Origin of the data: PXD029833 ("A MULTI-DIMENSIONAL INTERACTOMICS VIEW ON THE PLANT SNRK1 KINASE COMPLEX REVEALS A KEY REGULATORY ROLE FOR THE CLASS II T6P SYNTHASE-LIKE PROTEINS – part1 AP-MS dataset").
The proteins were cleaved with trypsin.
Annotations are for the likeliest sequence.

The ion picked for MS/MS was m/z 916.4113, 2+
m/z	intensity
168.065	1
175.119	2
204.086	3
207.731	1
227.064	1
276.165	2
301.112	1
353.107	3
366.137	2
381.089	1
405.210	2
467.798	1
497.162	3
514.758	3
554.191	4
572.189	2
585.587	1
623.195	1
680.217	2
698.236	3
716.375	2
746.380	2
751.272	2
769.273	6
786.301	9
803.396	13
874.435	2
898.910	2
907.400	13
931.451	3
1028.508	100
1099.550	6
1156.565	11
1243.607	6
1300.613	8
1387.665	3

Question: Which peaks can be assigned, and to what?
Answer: 175.119 y1, 276.165 y2, 405.210 y3, 746.380 y7, 803.396 y8, 874.435 y9, 931.451 y10, 1028.508 y11, 514.758 y11++, 1099.550 y12, 1156.565 y13, 1243.607 y14, 1300.613 y15, 1387.665 y16, 301.112 b3, 227.064 b2-NH3, 572.189 b7-NH3, 786.301 b10-H2O, 907.400 p-H2O++

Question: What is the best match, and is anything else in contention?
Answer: QDGSGSGSGAPGAGGGNLETR
Confidence in the match: 0.99

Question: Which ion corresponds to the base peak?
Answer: The identity of the m/z 1028.508 peak is y11: the last 11 residues (PGAGGGNLETR), charge 1+.